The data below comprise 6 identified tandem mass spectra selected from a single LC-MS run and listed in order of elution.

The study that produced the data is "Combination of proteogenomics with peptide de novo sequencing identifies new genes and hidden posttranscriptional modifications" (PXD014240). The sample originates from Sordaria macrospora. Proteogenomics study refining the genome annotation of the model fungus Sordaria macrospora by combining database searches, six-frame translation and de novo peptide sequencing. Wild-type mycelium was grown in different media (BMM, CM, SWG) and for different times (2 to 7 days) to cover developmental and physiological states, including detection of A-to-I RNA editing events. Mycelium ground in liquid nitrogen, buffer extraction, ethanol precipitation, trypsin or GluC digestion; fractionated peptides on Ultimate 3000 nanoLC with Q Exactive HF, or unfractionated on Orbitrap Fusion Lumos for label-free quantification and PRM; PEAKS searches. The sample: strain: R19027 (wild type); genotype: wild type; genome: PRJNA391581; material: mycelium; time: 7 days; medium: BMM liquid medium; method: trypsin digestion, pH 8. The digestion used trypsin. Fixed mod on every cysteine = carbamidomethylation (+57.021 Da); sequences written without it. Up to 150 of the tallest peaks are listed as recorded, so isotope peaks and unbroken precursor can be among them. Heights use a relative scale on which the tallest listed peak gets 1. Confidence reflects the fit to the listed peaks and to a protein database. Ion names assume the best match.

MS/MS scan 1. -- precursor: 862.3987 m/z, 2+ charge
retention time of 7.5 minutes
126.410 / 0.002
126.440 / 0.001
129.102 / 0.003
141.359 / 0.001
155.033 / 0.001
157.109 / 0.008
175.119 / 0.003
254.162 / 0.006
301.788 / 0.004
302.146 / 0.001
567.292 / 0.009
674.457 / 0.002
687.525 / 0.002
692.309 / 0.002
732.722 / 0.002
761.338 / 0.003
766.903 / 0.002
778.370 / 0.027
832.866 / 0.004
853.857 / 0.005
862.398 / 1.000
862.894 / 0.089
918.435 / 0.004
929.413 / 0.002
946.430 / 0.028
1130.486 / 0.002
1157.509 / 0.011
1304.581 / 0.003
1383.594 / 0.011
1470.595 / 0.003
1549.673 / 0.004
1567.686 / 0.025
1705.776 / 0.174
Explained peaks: 175.12 -> y1; 778.37 -> y8; 1157.51 -> y11; 1383.59 -> y13; 692.31 -> y13^2+; 1567.69 -> y15; 254.16 -> b2; 567.29 -> b5; 946.43 -> b8; 1304.58 -> b12; 1549.67 -> b15; 157.11 -> y1-H2O; 302.15 -> y3-NH3; 761.34 -> y8-NH3; 929.41 -> b8-NH3; 918.44 -> a8; 862.40 -> precursor^2+; 862.89 -> precursor^2+ 13C
Proposed sequence: RPSPEYSEPSSSTGSR
Probability correct: 90%
Modified residues: none | Formula: C70H110N22O29 | Protein: Beige protein homolog 1 (SMACR_01350, A0A8S8ZYA7) | Location: 954-969

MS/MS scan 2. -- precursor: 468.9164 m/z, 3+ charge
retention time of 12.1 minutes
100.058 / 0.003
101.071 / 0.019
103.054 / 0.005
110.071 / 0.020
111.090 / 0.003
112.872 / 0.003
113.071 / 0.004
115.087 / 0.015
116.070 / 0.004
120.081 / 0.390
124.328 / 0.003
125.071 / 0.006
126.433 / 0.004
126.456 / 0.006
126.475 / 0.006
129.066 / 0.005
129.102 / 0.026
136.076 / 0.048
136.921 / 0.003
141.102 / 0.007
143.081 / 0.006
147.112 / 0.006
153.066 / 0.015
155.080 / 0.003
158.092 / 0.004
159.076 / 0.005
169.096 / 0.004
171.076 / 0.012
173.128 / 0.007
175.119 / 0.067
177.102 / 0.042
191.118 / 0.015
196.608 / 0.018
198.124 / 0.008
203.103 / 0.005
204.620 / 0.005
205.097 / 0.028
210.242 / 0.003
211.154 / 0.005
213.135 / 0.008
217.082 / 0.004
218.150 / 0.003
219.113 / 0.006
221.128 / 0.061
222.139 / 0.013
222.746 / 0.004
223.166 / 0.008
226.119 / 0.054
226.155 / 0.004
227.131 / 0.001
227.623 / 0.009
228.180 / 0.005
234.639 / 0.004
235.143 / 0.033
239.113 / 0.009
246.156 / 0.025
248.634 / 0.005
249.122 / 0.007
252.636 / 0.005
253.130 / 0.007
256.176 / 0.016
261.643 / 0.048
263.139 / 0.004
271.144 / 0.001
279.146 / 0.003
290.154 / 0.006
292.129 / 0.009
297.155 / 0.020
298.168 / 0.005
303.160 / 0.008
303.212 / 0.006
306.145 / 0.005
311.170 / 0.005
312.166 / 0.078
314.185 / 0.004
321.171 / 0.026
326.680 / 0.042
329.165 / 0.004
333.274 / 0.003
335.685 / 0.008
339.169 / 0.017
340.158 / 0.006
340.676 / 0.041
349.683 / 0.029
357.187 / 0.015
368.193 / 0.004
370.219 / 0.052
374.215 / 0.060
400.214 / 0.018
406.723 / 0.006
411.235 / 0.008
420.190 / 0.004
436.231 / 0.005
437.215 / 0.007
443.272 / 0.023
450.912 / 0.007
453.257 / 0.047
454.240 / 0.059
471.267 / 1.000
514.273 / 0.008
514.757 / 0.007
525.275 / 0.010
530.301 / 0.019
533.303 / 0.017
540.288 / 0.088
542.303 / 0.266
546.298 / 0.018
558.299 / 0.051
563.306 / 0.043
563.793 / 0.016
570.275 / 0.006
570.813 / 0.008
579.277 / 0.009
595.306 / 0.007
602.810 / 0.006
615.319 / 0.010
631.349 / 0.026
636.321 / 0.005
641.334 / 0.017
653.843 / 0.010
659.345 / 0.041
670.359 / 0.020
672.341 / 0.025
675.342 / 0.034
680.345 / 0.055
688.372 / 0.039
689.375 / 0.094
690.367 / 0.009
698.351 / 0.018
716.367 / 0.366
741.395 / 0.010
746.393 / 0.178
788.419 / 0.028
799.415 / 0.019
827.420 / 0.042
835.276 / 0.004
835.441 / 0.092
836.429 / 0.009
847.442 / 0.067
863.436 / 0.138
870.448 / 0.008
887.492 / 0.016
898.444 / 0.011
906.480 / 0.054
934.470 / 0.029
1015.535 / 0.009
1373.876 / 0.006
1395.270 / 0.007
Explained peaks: 175.12 -> y1; 246.16 -> y2; 374.22 -> y3; 542.30 -> y5; 689.38 -> y6; 746.39 -> y7; 847.44 -> y8; 256.18 -> b2; 370.22 -> b3; 471.27 -> b4; 558.30 -> b5; 659.35 -> b6; 716.37 -> b7; 863.44 -> b8; 934.47 -> b9; 158.09 -> y1-NH3; 357.19 -> y3-NH3; 525.28 -> y5-NH3; 263.14 -> y5-NH3^2+; 672.34 -> y6-NH3; 120.08 -> b2-NH3^2+; 177.10 -> b3-NH3^2+; 453.26 -> b4-H2O; 454.24 -> b4-NH3; 227.13 -> b4-H2O^2+; 227.62 -> b4-NH3^2+; 540.29 -> b5-H2O; 641.33 -> b6-H2O; 321.17 -> b6-H2O^2+; 698.35 -> b7-H2O; 349.68 -> b7-H2O^2+; 228.18 -> a2; 443.27 -> a4; 530.30 -> a5; 631.35 -> a6; 688.37 -> a7; 835.44 -> a8; 906.48 -> a9; 141.10 -> internal AP-CO; 159.08 -> internal TG; 169.10 -> internal AP; 191.12 -> internal FA-CO; 198.12 -> internal PQ-CO; 205.10 -> internal GF; 219.11 -> internal FA; 226.12 -> internal PQ; 297.16 -> internal APQ; 306.15 -> internal TGF; 368.19 -> internal APQA; 101.07 -> imm(Q)
Proposed sequence: RVNTSTGFAPQAR
Probability correct: 99%
Modified residues: none | Formula: C59H97N21O19 | Protein: phosphoinositide 5-phosphatase (SMACR_04575, A0A8S9A3I8) | Location: 1270-1282

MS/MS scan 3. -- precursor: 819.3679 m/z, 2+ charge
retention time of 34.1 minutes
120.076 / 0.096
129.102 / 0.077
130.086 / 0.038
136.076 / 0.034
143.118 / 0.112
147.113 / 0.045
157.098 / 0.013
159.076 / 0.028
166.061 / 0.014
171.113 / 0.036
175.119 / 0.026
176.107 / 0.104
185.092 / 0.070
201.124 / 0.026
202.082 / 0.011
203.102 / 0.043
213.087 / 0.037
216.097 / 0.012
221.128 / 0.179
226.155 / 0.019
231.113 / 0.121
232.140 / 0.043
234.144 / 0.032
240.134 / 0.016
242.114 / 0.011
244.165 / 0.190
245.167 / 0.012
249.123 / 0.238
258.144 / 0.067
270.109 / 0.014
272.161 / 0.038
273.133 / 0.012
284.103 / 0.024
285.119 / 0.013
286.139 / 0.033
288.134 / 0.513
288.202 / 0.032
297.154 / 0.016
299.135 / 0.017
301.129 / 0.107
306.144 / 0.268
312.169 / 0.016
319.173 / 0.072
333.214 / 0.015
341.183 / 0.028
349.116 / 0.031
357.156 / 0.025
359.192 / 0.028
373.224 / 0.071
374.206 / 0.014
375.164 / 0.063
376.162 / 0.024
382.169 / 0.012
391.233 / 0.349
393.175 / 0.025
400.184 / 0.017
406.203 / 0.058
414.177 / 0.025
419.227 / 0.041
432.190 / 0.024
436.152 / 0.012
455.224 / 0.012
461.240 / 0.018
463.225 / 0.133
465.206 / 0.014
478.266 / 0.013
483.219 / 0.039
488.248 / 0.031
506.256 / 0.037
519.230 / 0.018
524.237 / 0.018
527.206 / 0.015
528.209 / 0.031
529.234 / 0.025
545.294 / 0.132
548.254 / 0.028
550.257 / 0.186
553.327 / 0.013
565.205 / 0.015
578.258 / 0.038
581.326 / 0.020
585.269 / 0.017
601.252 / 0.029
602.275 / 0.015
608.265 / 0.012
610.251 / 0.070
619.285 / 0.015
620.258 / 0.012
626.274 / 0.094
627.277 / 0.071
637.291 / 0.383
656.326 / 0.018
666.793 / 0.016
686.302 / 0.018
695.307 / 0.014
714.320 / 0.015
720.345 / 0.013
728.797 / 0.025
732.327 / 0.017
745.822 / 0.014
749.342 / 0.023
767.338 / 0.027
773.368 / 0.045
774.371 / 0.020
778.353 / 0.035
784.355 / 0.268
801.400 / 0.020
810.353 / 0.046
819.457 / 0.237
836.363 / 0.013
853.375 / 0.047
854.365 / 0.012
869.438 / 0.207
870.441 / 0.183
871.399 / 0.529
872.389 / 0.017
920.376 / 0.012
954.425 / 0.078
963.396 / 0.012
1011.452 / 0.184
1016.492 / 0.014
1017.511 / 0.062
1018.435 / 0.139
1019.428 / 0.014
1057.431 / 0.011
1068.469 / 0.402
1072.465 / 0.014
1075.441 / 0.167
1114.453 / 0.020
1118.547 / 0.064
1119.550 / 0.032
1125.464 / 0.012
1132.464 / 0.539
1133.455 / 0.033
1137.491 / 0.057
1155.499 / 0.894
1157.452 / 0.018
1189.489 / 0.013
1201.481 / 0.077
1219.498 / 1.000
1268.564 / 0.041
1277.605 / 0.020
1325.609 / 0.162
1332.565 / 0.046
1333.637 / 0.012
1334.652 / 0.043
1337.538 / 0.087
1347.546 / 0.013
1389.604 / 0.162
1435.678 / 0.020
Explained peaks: 175.12 -> y1; 232.14 -> y2; 319.17 -> y3; 406.20 -> y4; 463.23 -> y5; 550.26 -> y6; 637.29 -> y7; 784.36 -> y8; 871.40 -> y9; 1018.44 -> y10; 1075.44 -> y11; 1132.46 -> y12; 1219.50 -> y13; 610.25 -> y13^2+; 1332.57 -> y14; 666.79 -> y14^2+; 1389.60 -> y15; 695.31 -> y15^2+; 745.82 -> y16^2+; 249.12 -> b2; 306.14 -> b3; 419.23 -> b4; 506.26 -> b5; 767.34 -> b8; 854.37 -> b9; 619.29 -> y7-H2O; 620.26 -> y7-NH3; 853.38 -> y9-H2O; 954.43 -> y10-CH4SO; 1011.45 -> y11-CH4SO; 1057.43 -> y11-H2O; 1068.47 -> y12-CH4SO; 1114.45 -> y12-H2O; 1155.50 -> y13-CH4SO; 1201.48 -> y13-H2O; 578.26 -> y13-CH4SO^2+; 601.25 -> y13-H2O^2+; 1325.61 -> y15-CH4SO; 686.30 -> y15-H2O^2+; 231.11 -> b2-H2O; 288.13 -> b3-H2O; 488.25 -> b5-H2O; 836.36 -> b9-H2O; 221.13 -> a2; 391.23 -> a4; 478.27 -> a5; 810.35 -> precursor-H2O^2+; 143.12 -> internal GI-CO; 159.08 -> internal TG; 171.11 -> internal GI; 201.12 -> internal IS; 202.08 -> internal SGG; 240.13 -> internal GIS-H2O; 258.14 -> internal GIS; 272.16 -> internal TGI; 349.12 -> internal SGGM[Oxidation]; 359.19 -> internal TGIS
Proposed sequence: FTGISGGM[Oxidation]SFSSGSSGR
Probability correct: 99%
Modified residues: oxidation on M8 | Formula: C67H104N20O26S | Protein: ENTH domain-containing protein (SMACR_01405, A0A8S8ZQG7) | Location: 116-132

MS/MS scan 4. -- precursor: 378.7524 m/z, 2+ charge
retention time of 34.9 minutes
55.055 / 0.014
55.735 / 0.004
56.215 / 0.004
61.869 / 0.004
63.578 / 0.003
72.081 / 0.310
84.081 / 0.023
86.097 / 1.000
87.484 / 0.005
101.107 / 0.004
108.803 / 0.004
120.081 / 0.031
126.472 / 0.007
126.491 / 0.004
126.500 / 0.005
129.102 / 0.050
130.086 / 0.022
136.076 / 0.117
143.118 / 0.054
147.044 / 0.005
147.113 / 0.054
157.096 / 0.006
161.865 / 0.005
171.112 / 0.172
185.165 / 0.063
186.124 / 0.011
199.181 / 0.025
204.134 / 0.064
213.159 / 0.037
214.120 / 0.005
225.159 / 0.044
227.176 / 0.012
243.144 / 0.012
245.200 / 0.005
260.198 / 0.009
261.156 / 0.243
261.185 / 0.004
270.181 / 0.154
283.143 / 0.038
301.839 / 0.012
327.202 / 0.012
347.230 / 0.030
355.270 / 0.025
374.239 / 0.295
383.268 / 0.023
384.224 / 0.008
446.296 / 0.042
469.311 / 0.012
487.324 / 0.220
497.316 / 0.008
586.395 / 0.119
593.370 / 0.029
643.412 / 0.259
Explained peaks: 147.11 -> y1; 204.13 -> y2; 261.16 -> y3; 374.24 -> y4; 487.32 -> y5; 586.40 -> y6; 643.41 -> y7; 171.11 -> b2; 270.18 -> b3; 383.27 -> b4; 129.10 -> y1-H2O; 130.09 -> y1-NH3; 186.12 -> y2-H2O; 243.14 -> y3-H2O; 143.12 -> a2; 355.27 -> a4; 157.10 -> internal GV; 185.17 -> internal VI-CO; 199.18 -> internal IL-CO; 213.16 -> internal VI; 227.18 -> internal IL; 72.08 -> imm(V); 84.08 -> imm(K-NH3); 86.10 -> imm(L/I); 101.11 -> imm(K)
Proposed sequence: LGVILGGK
Probability correct: 99%
Modified residues: none | Formula: C35H65N9O9 | Protein: Peptidase A1 domain-containing protein (SMACR_08716, A0A8S8ZJ21) | Location: 513-520

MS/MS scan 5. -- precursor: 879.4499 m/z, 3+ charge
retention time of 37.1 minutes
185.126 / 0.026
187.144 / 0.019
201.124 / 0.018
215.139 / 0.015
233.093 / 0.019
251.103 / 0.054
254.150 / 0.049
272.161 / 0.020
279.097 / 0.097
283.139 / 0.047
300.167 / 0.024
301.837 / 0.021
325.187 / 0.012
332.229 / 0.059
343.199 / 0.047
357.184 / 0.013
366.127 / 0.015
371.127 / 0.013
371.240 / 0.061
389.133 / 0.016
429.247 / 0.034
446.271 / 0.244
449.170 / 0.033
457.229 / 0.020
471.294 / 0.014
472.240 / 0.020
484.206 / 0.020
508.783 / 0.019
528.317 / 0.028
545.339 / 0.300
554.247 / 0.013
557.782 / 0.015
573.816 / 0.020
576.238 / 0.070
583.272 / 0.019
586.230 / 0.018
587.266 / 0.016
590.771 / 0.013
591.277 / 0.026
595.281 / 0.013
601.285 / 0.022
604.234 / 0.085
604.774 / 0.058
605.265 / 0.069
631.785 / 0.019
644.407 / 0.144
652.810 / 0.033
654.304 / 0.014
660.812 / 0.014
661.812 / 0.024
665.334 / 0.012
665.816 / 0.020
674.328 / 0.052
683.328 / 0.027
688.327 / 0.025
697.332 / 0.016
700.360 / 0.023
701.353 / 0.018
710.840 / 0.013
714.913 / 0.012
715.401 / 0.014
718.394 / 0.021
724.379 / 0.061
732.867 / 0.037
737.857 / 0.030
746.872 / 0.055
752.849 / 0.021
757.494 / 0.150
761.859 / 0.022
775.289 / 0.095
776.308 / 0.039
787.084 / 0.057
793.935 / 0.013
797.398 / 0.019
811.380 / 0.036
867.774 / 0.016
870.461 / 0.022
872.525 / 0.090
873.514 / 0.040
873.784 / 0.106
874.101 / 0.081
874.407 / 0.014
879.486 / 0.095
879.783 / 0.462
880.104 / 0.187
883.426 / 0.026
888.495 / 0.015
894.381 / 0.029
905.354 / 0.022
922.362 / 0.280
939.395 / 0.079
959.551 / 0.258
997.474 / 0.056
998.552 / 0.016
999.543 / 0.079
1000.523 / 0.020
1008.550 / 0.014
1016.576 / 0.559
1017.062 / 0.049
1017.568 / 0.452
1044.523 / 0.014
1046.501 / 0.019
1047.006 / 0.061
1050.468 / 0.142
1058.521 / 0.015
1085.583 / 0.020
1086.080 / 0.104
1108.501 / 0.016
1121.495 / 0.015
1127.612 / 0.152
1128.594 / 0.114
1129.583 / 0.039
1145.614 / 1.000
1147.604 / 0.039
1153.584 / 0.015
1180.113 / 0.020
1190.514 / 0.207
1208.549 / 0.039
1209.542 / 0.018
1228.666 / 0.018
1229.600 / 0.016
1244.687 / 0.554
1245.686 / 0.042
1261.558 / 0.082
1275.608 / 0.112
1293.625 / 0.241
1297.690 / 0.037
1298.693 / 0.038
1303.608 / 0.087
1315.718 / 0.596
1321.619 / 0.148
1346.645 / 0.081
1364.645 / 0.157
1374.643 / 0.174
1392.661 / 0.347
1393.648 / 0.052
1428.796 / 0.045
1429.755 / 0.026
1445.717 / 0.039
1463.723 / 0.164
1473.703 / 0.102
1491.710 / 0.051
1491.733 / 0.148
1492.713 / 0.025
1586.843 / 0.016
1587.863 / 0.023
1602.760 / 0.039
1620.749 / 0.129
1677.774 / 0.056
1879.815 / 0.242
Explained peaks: 332.23 -> y3; 446.27 -> y4; 545.34 -> y5; 644.41 -> y6; 757.49 -> y7; 872.53 -> y8; 959.55 -> y9; 1016.58 -> y10; 508.78 -> y10^2+; 1145.61 -> y11; 1244.69 -> y12; 1315.72 -> y13; 1428.80 -> y14; 714.91 -> y14^2+; 1586.84 -> y16; 793.94 -> y16^2+; 1017.06 -> y20^2+; 1085.58 -> y21^2+; 279.10 -> b2; 366.13 -> b3; 604.23 -> b5; 775.29 -> b7; 922.36 -> b8; 1050.47 -> b9; 554.25 -> b10^2+; 1208.55 -> b11; 604.77 -> b11^2+; 1321.62 -> b12; 1392.66 -> b13; 1491.73 -> b14; 1620.75 -> b15; 1677.77 -> b16; 1879.82 -> b18; 1046.50 -> b20^2+; 429.25 -> y4-NH3; 528.32 -> y5-NH3; 998.55 -> y10-H2O; 999.54 -> y10-NH3; 1127.61 -> y11-H2O; 1128.59 -> y11-NH3; 1297.69 -> y13-H2O; 1298.69 -> y13-NH3; 1008.55 -> y20-NH3^2+; 449.17 -> b4-H2O; 586.23 -> b5-H2O; 905.35 -> b8-NH3; 1190.51 -> b11-H2O; 1303.61 -> b12-H2O; 652.81 -> b12-NH3^2+; 1374.64 -> b13-H2O; 688.33 -> b13-NH3^2+; 1473.70 -> b14-H2O; 737.86 -> b14-NH3^2+; 1602.76 -> b15-H2O; 874.41 -> b17-NH3^2+; 251.10 -> a2; 576.24 -> a5; 1293.63 -> a12; 1463.72 -> a14; 873.78 -> precursor-NH3^3+; 185.13 -> internal IA; 187.14 -> internal TI-CO; 215.14 -> internal TI; 254.15 -> internal GTI-H2O; 272.16 -> internal GTI; 300.17 -> internal NGK; 343.20 -> internal GTIA; 389.13 -> internal EGSD; 1209.54 -> b11 13C; 1245.69 -> y12 13C
Proposed sequence: YDSTHGNFKGTIAVEGSDLVVNGKK
Probability correct: 99%
Modified residues: none | Formula: C115H182N32O39 | Protein: Glyceraldehyde-3-phosphate dehydrogenase (GPD, Q8WZN0) | Location: 48-72

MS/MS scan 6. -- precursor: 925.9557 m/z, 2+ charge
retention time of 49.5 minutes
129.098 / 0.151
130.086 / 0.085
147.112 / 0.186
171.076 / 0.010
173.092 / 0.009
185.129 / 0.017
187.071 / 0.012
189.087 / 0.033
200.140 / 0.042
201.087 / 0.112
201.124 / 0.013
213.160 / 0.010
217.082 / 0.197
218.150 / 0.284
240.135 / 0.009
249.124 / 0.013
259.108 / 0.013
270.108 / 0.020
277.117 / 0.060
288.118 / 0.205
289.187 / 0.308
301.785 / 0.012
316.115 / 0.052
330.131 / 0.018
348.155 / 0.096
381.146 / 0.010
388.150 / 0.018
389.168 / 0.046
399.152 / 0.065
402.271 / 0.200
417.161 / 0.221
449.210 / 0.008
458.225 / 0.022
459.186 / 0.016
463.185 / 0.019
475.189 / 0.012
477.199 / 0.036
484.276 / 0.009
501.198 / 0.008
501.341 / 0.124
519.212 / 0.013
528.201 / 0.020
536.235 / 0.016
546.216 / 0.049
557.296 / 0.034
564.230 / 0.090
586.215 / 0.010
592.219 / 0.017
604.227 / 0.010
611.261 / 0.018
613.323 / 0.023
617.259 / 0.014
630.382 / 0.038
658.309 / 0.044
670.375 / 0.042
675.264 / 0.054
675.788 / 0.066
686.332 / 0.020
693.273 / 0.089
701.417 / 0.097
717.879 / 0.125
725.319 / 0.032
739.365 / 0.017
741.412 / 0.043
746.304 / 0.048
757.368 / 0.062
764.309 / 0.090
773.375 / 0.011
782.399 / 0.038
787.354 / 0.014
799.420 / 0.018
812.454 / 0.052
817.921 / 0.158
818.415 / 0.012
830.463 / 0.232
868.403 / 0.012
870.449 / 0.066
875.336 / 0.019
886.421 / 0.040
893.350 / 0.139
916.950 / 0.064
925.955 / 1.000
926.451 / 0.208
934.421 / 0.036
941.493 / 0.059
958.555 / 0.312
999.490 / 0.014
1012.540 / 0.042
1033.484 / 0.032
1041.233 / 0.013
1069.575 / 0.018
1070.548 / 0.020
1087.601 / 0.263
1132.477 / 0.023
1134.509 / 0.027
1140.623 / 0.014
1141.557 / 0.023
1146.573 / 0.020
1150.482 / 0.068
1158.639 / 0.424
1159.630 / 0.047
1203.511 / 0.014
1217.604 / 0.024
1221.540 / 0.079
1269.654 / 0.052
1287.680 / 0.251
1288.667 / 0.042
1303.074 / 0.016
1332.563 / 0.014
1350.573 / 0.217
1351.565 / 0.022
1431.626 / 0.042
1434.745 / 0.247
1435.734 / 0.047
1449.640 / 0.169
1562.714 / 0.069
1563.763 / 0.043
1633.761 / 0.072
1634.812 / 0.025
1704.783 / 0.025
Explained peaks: 147.11 -> y1; 218.15 -> y2; 289.19 -> y3; 402.27 -> y4; 501.34 -> y5; 630.38 -> y6; 701.42 -> y7; 830.46 -> y8; 958.56 -> y9; 1087.60 -> y10; 1158.64 -> y11; 1287.68 -> y12; 1434.75 -> y13; 717.88 -> y13^2+; 782.40 -> y14^2+; 1634.81 -> y15; 817.92 -> y15^2+; 217.08 -> b2; 288.12 -> b3; 417.16 -> b4; 564.23 -> b5; 693.27 -> b6; 764.31 -> b7; 893.35 -> b8; 1150.48 -> b10; 1221.54 -> b11; 611.26 -> b11^2+; 1350.57 -> b12; 675.79 -> b12^2+; 1449.64 -> b13; 725.32 -> b13^2+; 1562.71 -> b14; 1633.76 -> b15; 1704.78 -> b16; 130.09 -> y1-NH3; 200.14 -> y2-H2O; 201.12 -> y2-NH3; 812.45 -> y8-H2O; 1069.58 -> y10-H2O; 1140.62 -> y11-H2O; 1269.65 -> y12-H2O; 270.11 -> b3-H2O; 399.15 -> b4-H2O; 546.22 -> b5-H2O; 675.26 -> b6-H2O; 746.30 -> b7-H2O; 875.34 -> b8-H2O; 1132.48 -> b10-H2O; 1203.51 -> b11-H2O; 1332.56 -> b12-H2O; 1431.63 -> b13-H2O; 189.09 -> a2; 389.17 -> a4; 536.24 -> a5; 916.95 -> precursor-H2O^2+; 925.96 -> precursor^2+; 173.09 -> internal AE-CO; 185.13 -> internal LA; 187.07 -> internal DA; 201.09 -> internal AE; 213.16 -> internal VL; 249.12 -> internal EF-CO; 259.11 -> internal EF-H2O; 277.12 -> internal EF; 316.12 -> internal DAE; 330.13 -> internal EAE; 348.16 -> internal AEF; 458.23 -> internal EAEK; 463.19 -> internal DAEF; 477.20 -> internal AEFE; 926.45 -> precursor^2+ 13C; 1351.57 -> b12 13C
Proposed sequence: TDAEFEAEKEAEVLAAK
Probability correct: 99%
Modified residues: none | Formula: C80H127N19O31 | Protein: Ubiquitin carboxyl-terminal hydrolase (SMACR_06800, A0A8S8ZPZ3) | Location: 423-439